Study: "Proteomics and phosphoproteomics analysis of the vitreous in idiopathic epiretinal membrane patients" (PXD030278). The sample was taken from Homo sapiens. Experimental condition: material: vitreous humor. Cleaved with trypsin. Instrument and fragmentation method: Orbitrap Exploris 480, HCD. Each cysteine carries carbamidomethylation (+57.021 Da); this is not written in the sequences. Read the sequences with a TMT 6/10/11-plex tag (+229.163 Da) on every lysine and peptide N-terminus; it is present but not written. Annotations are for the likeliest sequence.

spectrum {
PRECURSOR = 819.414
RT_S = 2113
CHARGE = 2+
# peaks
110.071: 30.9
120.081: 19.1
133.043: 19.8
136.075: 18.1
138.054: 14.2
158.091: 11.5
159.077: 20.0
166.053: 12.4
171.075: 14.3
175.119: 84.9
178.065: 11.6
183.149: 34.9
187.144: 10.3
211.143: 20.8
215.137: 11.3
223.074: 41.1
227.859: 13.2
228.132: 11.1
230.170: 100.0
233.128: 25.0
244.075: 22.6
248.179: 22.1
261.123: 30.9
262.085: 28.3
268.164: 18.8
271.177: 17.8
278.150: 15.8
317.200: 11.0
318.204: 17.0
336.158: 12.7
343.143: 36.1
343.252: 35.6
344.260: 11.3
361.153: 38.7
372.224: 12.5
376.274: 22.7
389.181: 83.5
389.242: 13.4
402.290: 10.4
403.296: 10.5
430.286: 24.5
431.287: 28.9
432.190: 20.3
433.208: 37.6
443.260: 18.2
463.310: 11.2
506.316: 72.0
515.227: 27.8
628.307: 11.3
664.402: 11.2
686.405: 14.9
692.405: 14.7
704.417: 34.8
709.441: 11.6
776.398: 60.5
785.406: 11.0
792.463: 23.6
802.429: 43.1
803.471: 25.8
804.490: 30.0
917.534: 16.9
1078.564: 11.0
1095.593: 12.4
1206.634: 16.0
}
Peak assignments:
- cleaved tag, 230.17
- b2, 506.32
- y2, 223.07
- y4, 433.21
- b1, 343.25
- b4, 704.42
- b5, 803.47
- y2-CH4SO, 159.08
- C(cam) immonium, 133.04
- internal-PLG, 268.16
- Y immonium, 136.08
- b6, 917.53
- b4-H2O, 686.41
- y3, 336.16
- y1, 166.05
Match: IYPTVNCQPLGM[Oxidation] (prob. 99%)
Molecular formula: C69[13C]4H117N16[15N]O21S2
Calculated mass: 1636.8156 Da
Bonds covered: 9 of 11
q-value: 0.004
Observed mass: 1636.813 Da
Termini: one end was not made by the enzyme
Residues whose order the peaks leave open: P3-T4, C7-Q8